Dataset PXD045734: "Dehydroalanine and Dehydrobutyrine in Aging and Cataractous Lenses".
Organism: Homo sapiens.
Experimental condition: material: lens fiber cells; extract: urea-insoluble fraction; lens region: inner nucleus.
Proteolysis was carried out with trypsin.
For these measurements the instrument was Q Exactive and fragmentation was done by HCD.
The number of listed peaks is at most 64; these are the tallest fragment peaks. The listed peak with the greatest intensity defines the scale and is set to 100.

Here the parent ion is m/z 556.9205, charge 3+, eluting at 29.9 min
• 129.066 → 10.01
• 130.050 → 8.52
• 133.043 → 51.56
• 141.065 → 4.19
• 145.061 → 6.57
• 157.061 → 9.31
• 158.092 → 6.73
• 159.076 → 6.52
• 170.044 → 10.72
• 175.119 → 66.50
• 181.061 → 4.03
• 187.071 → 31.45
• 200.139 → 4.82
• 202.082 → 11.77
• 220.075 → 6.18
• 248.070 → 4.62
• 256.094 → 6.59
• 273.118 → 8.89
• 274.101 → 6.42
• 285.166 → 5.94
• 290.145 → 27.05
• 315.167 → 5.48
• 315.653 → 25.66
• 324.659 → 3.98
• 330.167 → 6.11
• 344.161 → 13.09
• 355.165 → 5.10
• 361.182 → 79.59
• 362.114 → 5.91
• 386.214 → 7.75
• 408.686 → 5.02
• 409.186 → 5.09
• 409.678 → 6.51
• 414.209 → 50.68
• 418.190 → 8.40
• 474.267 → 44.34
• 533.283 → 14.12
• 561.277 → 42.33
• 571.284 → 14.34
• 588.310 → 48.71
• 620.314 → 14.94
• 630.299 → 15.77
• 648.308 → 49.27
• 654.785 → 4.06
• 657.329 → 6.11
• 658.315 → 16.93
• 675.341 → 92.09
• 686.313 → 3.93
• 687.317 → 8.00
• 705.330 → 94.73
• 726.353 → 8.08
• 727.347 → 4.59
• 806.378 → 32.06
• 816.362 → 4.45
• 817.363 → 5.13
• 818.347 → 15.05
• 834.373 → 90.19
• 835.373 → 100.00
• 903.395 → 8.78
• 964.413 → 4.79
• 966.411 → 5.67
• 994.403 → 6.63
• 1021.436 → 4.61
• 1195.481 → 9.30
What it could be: {"[Carbamidomethyl]-RAEFSGEC[Carbamidomethyl]SNLADR": "75%", "anything else": "25%"}
Measured neutral mass: 1667.740 Da
What each peak is:
* 133.043 = imm(C(cam))
* 145.061 = internal-SG
* 158.092 = y1-NH3
* 159.076 = internal-GE-CO
* 175.119 = y1
* 187.071 = internal-GE
* 202.082 = internal-SN
* 220.075 = internal-C[Carbamidomethyl]S-CO
* 248.070 = internal-C[Carbamidomethyl]S
* 256.094 = internal-SGE-H2O
* 273.118 = y2-NH3
* 274.101 = internal-SGE
* 285.166 = b2
* 290.145 = y2
* 315.167 = internal-SNL
* 315.653 = b5-H2O^2+
* 324.659 = b5^2+
* 361.182 = y3
* 362.114 = internal-C[Carbamidomethyl]SN
* 386.214 = a3
* 408.686 = b7-H2O^2+
* 409.186 = y7-H2O^2+
* 409.678 = y7-NH3^2+
* 414.209 = b3
* 418.190 = y7^2+
* 474.267 = y4
* 533.283 = a4
* 561.277 = b4
* 571.284 = y5-NH3
* 588.310 = y5
* 620.314 = a5
* 630.299 = b5-H2O
* 648.308 = b5
* 654.785 = b11^2+
* 657.329 = y6-H2O
* 658.315 = y6-NH3
* 675.341 = y6
* 687.317 = b6-H2O
* 705.330 = b6
* 806.378 = a7
* 816.362 = b7-H2O
* 818.347 = y7-NH3
* 834.373 = b7
* 835.373 = y7
* 964.413 = y8
* 966.411 = a8
* 994.403 = b8
* 1021.436 = y9
* 1195.481 = b10